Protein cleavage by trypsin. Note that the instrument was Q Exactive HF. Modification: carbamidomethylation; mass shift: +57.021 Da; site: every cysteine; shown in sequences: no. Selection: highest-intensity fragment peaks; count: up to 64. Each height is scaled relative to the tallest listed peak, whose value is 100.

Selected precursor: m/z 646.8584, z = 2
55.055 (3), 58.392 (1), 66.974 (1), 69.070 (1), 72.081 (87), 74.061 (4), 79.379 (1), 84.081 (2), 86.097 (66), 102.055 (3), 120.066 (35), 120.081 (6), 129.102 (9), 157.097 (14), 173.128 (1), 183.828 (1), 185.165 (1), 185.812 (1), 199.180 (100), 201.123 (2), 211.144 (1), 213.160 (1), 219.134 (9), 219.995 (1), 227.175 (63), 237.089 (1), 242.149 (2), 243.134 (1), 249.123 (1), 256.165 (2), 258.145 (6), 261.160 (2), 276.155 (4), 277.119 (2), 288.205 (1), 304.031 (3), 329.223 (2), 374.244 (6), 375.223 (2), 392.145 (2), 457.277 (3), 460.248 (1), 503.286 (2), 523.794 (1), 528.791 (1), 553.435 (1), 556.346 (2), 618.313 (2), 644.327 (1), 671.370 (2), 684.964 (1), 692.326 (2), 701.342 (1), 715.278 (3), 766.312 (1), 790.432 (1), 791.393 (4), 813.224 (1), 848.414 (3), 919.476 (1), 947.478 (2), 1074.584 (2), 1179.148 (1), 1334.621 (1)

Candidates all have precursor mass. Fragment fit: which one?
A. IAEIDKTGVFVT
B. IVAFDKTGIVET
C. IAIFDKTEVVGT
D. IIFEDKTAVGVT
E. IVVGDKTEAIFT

Answer: D

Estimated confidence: 99%
Peak identities: 120.066 (y1), 219.134 (y2), 276.155 (y3), 375.223 (y4), 790.432 (y8), 919.476 (y9), 227.175 (b2), 374.244 (b3), 503.286 (b4), 618.313 (b5), 1074.584 (b10), 102.055 (y1-H2O), 201.123 (y2-H2O), 258.145 (y3-H2O), 528.791 (b10-H2O^2+), 199.180 (a2), 129.102 (int VG-CO), 157.097 (int VG), 249.123 (int FE-CO), 256.165 (int VGV), 261.160 (int IF), 277.119 (int FE), 392.145 (int FED), 72.081 (imm(V)), 74.061 (imm(T)), 84.081 (imm(K-NH3)), 86.097 (imm(L/I)), 120.081 (imm(F))